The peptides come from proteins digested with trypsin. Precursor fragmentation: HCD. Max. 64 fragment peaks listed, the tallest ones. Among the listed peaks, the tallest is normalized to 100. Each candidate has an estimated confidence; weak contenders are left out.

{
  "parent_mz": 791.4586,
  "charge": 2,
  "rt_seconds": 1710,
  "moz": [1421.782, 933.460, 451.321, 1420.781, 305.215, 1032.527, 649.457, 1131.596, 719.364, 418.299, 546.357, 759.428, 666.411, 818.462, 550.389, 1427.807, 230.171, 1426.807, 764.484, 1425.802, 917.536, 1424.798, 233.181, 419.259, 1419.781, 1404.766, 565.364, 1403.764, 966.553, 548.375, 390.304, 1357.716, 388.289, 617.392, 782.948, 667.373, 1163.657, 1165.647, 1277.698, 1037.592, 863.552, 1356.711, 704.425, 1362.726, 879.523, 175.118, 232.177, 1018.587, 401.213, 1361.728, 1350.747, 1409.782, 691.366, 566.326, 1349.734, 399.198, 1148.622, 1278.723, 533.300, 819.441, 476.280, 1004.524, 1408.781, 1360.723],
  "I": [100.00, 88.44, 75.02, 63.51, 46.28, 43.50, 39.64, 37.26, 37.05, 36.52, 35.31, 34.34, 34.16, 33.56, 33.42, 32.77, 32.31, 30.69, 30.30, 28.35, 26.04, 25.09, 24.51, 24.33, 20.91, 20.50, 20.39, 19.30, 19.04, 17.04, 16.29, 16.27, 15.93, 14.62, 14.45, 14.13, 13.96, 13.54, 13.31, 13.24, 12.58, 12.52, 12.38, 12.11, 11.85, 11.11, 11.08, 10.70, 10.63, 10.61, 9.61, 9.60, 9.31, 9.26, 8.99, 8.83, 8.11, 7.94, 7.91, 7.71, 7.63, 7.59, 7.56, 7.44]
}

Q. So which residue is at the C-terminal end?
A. Lysine, K.

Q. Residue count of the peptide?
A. 10 residues in total.

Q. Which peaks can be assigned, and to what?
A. 451.32 (y1); 550.39 (y2); 649.46 (y3); 764.48 (y4); 863.55 (y5); 1163.66 (y9); 419.26 (b1); 476.28 (b2); 533.30 (b3); 719.36 (b5); 933.46 (b7); 1032.53 (b8); 1131.60 (b9); 691.37 (a5); 782.95 (precursor-NH3^2+); 305.22 (cleaved tag)

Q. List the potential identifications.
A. (tmtpro)-NGGGEVDVVK(tmtpro)
Conf.: very strong
Other candidates: none in contention

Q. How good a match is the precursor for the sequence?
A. Theoretical m/z = 791.4582, thus error = +0.5 ppm.

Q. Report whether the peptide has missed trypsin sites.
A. No missed cleavages.